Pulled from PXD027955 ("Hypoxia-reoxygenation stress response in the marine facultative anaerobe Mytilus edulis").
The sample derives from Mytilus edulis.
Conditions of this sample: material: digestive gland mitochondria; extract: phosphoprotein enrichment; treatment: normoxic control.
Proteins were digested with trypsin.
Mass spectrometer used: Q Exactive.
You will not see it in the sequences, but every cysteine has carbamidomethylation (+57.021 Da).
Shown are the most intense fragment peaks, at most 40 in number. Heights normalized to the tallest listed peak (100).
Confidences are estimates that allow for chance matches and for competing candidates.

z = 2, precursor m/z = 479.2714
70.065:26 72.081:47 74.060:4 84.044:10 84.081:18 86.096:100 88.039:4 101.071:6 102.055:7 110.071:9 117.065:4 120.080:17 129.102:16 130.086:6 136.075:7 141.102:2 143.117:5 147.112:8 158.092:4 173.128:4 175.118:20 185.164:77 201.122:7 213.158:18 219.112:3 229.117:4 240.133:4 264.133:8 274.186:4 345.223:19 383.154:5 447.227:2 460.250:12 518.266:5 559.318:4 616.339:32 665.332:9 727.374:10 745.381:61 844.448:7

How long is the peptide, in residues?
Its length is 9 residues.

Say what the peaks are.
imm(V) 72.08, imm(E-18) 84.04, imm(L/I) 86.10, imm(D) 88.04, imm(E) 102.06, y1-17 158.09, y1 175.12, a2 185.16, internal-VE-28 201.12, b2 213.16, internal-VE 229.12, y2 274.19, y3 345.22, y4 460.25, y5 559.32, y6 616.34, y7-18 727.37, y7 745.38, y8 844.45

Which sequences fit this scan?
LVEGVDAVR (confidence 99%)